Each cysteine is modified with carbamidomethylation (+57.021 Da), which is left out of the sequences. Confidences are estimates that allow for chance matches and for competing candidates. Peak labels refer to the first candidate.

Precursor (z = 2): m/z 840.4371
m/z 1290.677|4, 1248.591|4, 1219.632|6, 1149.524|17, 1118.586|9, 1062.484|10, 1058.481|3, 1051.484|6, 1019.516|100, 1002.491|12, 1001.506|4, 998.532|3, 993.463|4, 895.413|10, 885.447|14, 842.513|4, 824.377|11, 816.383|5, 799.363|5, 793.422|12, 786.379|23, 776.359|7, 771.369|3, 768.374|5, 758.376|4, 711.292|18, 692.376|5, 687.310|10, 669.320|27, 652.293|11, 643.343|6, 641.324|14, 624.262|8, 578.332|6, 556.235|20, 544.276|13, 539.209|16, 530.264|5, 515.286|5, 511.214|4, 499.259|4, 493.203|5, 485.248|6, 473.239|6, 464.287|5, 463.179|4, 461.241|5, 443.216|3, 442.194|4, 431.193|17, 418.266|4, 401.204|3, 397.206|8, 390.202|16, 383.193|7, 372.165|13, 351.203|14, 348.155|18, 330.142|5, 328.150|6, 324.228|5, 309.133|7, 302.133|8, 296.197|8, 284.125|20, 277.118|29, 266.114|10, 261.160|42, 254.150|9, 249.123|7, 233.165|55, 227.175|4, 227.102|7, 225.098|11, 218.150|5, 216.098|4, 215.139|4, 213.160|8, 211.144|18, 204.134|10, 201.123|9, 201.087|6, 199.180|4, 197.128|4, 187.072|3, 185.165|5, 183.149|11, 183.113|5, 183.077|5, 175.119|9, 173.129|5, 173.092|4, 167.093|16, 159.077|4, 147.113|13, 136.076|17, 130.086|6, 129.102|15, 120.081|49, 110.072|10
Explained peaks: 147.113: y1+, 204.134: y2+, 351.203: y3+, 464.287: y4+, 578.332: y5+, 692.376: y6+, 793.422: y7+, 1019.516: y9+, 1118.586: y10+, 1219.632: y11+, 1290.677: y12+, 261.160: b2+, 390.202: b3+, 461.241: b4+, 129.102: y1-H2O+, 130.086: y1-NH3+, 1001.506: y9-H2O+, 1002.491: y9-NH3+, 544.276: b5-H2O+, 643.343: b6-H2O+, 233.165: a2+, 284.125: internal EAT-H2O, 302.133: internal EAT, 328.150: internal PET, 330.142: internal TNN, 348.155: internal FEA, 401.204: internal EATV, 442.194: internal PETN, 556.235: internal PETNN, 669.320: internal PETNNI, 120.081: imm F
Candidate peptides:
* LFEATVPETNNIFGK, 0.99
Modifications: none
Formula: C77H118N18O24
Mass error: +1.8 ppm
Share of listed intensity explained: 48%
Bond coverage: 12 of 14
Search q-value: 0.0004
Precursor neutral mass: 1678.860 Da
Order not shown by the fragments: L1-F2, P7-E8

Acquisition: The study's record names Spodoptera frugiperda and Trichoplusia ni. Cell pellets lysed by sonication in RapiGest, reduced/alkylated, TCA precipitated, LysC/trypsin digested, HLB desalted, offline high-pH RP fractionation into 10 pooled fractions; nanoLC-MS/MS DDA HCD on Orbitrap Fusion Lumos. Experimental condition: strain: Sf21; material: cells; extract: tryptic peptides, high pH reversed-phase prefractionated; method: MaxQuant Andromeda peak list, HCD FTMS. The digestion used trypsin. These are deconvoluted peaks, so an ion of higher charge, the precursor included, can appear at its 1+ m/z.